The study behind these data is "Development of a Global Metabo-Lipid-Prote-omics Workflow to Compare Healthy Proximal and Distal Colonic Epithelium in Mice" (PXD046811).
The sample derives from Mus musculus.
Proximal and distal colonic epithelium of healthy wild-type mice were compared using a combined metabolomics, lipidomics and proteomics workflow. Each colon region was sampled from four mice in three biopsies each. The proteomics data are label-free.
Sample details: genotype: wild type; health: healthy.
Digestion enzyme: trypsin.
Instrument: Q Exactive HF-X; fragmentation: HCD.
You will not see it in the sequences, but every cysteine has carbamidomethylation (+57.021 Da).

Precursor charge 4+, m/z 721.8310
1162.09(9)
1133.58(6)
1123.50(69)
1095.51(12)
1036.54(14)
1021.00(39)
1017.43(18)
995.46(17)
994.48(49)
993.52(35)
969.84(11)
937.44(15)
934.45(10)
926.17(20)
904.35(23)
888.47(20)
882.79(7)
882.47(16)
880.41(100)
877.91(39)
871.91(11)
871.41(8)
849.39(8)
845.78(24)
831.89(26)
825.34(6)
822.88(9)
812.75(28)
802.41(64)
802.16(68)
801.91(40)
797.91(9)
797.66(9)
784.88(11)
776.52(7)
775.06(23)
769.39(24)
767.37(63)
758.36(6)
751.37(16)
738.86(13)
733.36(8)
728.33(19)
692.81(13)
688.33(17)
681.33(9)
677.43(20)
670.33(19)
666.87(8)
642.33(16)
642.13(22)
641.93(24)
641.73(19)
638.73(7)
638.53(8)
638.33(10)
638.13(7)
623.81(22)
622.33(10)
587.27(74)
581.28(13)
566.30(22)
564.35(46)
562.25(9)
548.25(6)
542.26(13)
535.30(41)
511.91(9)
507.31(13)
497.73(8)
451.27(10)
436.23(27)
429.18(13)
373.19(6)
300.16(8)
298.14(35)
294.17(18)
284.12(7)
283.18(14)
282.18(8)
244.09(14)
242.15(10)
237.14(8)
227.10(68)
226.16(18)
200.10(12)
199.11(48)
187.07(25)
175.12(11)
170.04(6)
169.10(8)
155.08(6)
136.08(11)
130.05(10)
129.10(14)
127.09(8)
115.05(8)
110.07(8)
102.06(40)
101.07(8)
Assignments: Q immonium = 101.07, E immonium = 102.06, H immonium = 110.07, y(1)-H2O = 129.10, Y immonium = 136.08, y(12)²⁺ = 692.81, y(13)²⁺ = 728.33, y(14)²⁺ = 784.88, y(15)²⁺ = 849.39, y(16)²⁺ = 877.91, b(8) = 904.35, y(17)²⁺ = 934.45, y(8) = 993.52, b(9) = 1017.43
Peptide candidates: {"SEHNDSYALLGELASCGSTDKQTCLK": "90%"}
PTMs: only the fixed ones; Theoretical neutral mass: 2883.3015 Da; Share of listed intensity explained: 13%; Backbone bonds with an ion: 8 of 25; Protein: Mucin-2 (Muc2, Q80Z19); Position in protein: 418-443; Protein's organism: Mus musculus; Observed mass: 2883.295 Da